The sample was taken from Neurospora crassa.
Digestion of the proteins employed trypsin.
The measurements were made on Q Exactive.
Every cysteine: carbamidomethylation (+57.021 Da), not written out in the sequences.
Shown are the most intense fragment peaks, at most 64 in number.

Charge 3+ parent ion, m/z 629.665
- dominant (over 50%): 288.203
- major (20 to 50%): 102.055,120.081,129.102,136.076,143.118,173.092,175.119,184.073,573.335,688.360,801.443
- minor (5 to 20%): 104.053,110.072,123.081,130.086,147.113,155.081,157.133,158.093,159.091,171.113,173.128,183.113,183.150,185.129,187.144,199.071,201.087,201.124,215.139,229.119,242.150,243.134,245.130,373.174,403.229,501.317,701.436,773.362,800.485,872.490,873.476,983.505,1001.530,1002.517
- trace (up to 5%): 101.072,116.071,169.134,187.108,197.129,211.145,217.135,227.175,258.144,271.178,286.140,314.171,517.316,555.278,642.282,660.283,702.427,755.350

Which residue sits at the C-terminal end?
R = arginine.

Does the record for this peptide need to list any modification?
Modifications to report: none.

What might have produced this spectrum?
AESGLDSLIEALDGLDIR (prob. 99%)

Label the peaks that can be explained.
102.055,Imm-E
143.118,int. GL-CO
157.133,int. AL-CO
158.093,y1-NH3+
171.113,int. GL
173.092,a2+
173.128,int. SL-CO
175.119,y1+
183.113,int. SL-H2O
185.129,int. AL
201.087,b2+
201.124,int. SL
215.139,int. IE-CO
227.175,int. LI
229.119,int. LD
243.134,int. IE
258.144,int. SGL
271.178,y2-NH3+
286.140,int. GLD
288.203,y2+
314.171,int. IEA
373.174,int. SGLD
403.229,y3+
573.335,y5+
660.283,b7+
688.360,y6+
755.350,b8-H2O+
773.362,b8+
801.443,y7+
872.490,y8+
983.505,y9-H2O+
1001.530,y9+